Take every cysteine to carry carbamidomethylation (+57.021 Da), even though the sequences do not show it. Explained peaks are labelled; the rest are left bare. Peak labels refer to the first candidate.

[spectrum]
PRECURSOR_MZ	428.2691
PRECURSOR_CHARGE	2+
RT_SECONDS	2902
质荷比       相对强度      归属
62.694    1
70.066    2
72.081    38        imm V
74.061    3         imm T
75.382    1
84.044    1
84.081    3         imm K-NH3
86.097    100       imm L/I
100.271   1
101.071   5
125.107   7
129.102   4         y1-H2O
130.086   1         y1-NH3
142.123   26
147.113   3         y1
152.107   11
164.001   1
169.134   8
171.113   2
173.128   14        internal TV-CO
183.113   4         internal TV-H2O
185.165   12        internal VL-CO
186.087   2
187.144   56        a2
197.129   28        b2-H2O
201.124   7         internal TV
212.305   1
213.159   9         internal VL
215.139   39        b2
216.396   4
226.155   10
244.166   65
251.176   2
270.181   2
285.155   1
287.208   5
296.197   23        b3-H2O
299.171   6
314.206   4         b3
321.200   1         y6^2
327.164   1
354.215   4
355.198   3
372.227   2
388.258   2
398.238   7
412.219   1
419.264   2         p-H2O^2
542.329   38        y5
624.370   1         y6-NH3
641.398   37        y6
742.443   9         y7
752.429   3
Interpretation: LTVS(-h2o)NVLK (0.85)
Modified residues: dehydration on S4
Calculated mass: 854.5226 Da
Error: +1.3 ppm
Intensity explained: 70%
Cleavages seen: 4 of 7
Protein: Transferrin receptor protein 1 (TFRC, P02786)
Measured neutral mass: 854.524 Da
Residues the ladder does not order: S4-L7

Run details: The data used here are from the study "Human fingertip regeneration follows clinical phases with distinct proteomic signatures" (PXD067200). The biological material was derived from Homo sapiens. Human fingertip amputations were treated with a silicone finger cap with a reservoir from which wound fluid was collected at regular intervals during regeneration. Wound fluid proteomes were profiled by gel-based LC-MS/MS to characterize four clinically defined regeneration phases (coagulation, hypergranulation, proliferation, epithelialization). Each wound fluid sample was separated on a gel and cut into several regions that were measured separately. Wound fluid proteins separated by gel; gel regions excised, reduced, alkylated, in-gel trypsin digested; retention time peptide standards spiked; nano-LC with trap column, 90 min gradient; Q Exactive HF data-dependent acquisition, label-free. Recorded for this sample: material: wound fluid; clinical group: fingertip amputation wound; treatment: silicone finger cap. The enzyme used for digestion was trypsin. The measurements were made on Q Exactive HF.